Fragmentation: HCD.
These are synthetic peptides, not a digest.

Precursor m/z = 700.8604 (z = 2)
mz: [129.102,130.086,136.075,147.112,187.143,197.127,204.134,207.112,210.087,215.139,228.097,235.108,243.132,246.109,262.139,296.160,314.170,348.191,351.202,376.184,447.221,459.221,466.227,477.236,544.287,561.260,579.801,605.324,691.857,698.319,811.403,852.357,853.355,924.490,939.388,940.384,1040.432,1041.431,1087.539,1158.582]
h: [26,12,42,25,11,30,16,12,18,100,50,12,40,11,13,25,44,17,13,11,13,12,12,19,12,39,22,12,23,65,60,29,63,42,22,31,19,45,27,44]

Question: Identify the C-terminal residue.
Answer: K = lysine.

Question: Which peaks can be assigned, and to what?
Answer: a2 at 215.139, y6 at 698.319, y7 at 811.403, b3 at 314.170, y10 at 1158.582, imm Y at 136.075, y8 at 924.490, b2 at 243.132, y5 at 561.260, y9 at 1087.539, y1-H2O at 129.102, b3-H2O at 296.160, y1 at 147.112, parent-H2O 2+ at 691.857, y10 2+ at 579.801, b4 at 477.236, int(IAY) at 348.191, y4 at 447.221, y2 at 262.139, y1-NH3 at 130.086, int(AY) at 235.108, b4-H2O at 459.221, y9 2+ at 544.287, int(AY-CO) at 207.112, y3 at 376.184

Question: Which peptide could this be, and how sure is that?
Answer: EIAYILHNANDK [very strong, 99%]